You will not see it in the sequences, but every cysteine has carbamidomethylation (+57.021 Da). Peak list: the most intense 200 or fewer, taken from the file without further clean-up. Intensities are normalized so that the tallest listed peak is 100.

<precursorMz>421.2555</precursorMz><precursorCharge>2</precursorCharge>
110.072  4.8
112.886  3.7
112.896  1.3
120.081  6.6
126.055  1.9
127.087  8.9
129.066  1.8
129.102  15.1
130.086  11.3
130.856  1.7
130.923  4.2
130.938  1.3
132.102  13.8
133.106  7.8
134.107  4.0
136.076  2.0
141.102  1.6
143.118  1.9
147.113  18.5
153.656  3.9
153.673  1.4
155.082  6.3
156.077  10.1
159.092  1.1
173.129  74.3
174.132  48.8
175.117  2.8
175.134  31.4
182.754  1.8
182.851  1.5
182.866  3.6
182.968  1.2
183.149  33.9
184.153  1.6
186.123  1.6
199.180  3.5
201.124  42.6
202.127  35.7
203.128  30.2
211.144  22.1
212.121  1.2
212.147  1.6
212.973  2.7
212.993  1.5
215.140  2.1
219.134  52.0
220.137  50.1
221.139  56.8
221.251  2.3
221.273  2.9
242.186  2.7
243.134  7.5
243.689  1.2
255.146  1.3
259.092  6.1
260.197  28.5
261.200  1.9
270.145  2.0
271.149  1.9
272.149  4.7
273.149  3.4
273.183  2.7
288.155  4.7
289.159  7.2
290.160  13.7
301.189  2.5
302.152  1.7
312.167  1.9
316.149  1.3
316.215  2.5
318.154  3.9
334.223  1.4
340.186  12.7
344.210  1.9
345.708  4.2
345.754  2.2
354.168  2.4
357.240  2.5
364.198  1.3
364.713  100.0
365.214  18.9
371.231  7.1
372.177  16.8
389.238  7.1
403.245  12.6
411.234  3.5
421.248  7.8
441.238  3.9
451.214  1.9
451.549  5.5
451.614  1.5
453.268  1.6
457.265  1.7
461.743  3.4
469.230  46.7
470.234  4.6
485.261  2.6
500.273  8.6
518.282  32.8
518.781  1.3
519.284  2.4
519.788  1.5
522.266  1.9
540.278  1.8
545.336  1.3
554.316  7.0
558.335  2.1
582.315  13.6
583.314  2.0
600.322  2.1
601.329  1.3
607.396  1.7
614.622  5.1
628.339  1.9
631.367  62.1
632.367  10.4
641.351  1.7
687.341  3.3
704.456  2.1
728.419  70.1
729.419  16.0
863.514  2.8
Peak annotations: 147.113: y1 +K, 260.197: y2 +I, 389.238: y3 +E, 518.282: y4 +E, 631.367: y5 +L, 728.419: y6 +P, 364.713: y6²⁺, 211.144: b2 +LP, 453.268: b4 +LE, 582.315: b5 +E, 129.102: y1-H2O, 130.086: y1-NH3, 242.186: y2-H2O, 371.231: y3-H2O, 500.273: y4-H2O, 183.149: a2, 554.316: a5, 215.140: int(LE-CO), 243.134: int(LE), 259.092: int(EE), 340.186: int(PLE), 354.168: int(LEE-H2O), 372.177: int(LEE), 469.230: int(PLEE), 485.261: int(LEEI), 184.153: a2 M+1, 212.147: b2 M+1, 261.200: y2 M+1, 365.214: y6²⁺ M+1, 470.234: int(PLEE) M+1, 519.284: y4 M+1, 583.314: b5 M+1, 632.367: y5 M+1, 729.419: y6 M+1
Proposed peptide: LPLEEIK, probability 0.95
PTMs: none
Elemental formula: C39H68N8O12
Precursor error: +0.9 ppm
Backbone bonds with an ion: 6 of 6
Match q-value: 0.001
Peptide ends: one end was not made by the enzyme
Order taken from the database: none

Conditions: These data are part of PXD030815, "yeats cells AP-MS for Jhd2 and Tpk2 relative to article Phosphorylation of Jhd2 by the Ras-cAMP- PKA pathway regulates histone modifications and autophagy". The sample was obtained from Saccharomyces cerevisiae. Conditions of this sample: material: affinity-purified protein complexes from cell lysate; medium: YPD rich medium; time: grown to OD600 1.0; extract: anti-FLAG or IgG bead affinity purification, on-bead trypsin digest. Digested with trypsin. Instrument: Q Exactive HF; fragmentation: HCD.